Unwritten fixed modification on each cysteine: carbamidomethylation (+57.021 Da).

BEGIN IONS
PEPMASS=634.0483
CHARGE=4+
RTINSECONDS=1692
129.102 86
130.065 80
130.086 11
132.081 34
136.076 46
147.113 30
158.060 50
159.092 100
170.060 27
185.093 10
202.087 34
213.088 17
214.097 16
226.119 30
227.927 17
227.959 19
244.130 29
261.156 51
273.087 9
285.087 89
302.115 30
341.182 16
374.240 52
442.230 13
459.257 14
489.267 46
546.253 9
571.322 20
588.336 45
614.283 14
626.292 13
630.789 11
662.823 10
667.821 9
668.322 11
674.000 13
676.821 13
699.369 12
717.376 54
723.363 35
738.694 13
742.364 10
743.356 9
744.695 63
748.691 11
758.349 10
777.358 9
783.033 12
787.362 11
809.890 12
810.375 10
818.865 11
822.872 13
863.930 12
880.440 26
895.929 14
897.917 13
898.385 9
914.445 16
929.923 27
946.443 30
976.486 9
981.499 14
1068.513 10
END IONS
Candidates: {"WDPDKTGDKPHM[Oxidation]QTYEVDLNK": 0.99}
Modifications: oxidation on M12
Elemental formula: C110H165N29O38S
Precursor mass error: +2.0 ppm
Intensity explained: 57%
Bond coverage: 14 of 20
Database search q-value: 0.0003
Protein match: Succinate dehydrogenase [ubiquinone] iron-sulfur subunit, mitochondrial (Sdhb, G5BZN6)
Position in protein: 45-65
Precursor neutral mass: 2532.164 Da
Order not shown by the fragments: P3-D4, G7-D8, K9-Q13
Assignments: 159.09 is imm. W | 129.10 is y1-H2O | 744.70 is y19^3 | 717.38 is y6 | 374.24 is y3 | 261.16 is y2 | 136.08 is imm. Y | 489.27 is y4 | 588.34 is y5 | 147.11 is y1 | 302.12 is b2 | 946.44 is y16^2 | 244.13 is y2-NH3 | 880.44 is y7 | 213.09 is internal DP | 341.18 is internal PDK | 914.45 is y16-CH4SO^2 | 981.50 is y8 | 614.28 is internal PDKTGD | 895.93 is y15^2 | 442.23 is internal PDKT | 674.00 is y17^3 | 699.37 is y6-H2O | 783.03 is y20^3 | 809.89 is y13^2 | 863.93 is y15-CH4SO^2 | 630.79 is b11-NH3^2 | 818.87 is b14-NH3^2 | 130.09 is y1-NH3 | 758.35 is b19^3 | 185.09 is internal DP-CO

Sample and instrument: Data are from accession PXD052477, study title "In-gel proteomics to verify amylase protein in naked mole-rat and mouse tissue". Species in the dataset: Mus musculus and Heterocephalus glaber. Experimental condition: extract: in-gel tryptic digest. Protease: trypsin. These are HCD spectra acquired on Orbitrap Exploris 480.